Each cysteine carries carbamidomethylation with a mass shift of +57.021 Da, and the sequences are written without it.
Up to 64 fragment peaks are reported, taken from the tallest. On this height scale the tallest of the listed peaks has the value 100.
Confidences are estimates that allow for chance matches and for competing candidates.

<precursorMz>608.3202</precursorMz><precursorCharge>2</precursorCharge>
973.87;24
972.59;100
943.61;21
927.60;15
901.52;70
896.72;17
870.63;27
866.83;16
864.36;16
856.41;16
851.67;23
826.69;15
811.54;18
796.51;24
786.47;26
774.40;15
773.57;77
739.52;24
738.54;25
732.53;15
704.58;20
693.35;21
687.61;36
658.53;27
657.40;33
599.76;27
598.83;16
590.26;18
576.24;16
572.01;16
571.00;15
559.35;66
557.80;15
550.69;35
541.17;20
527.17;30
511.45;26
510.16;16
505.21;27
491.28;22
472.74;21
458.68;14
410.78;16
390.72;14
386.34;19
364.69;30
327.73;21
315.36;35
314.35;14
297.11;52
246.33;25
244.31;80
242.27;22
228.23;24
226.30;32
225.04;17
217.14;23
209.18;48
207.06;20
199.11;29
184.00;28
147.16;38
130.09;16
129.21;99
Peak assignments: y9 (972.59), y1-H2O (129.21), b2 (244.31), y7 (773.57), y8 (901.52), y5 (559.35), b3-H2O (297.11), y1 (147.16), b3 (315.36), b6 (657.40), b2-H2O (226.30), y2 (246.33), y2-H2O (228.23), b8 (856.41), y7 isotope (774.40)
Rank 1: DKAQDVAQNVK
Conf.: confident, 99%
Elemental formula: C50H86N16O19 | Theoretical neutral mass: 1214.6255 Da | Error: +0.3 ppm | Cleavages seen: 7 of 10 | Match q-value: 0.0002 | Protein: Protein DR_1172 (DR_1172, Q9RV58) | Order not fixed by the main ion series: D1-K2, D5-V6, A7-Q8

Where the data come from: Protein digestion was performed with trypsin. The fragmentation method was HCD. Expect fragment mass errors of up to 0.5 m/z.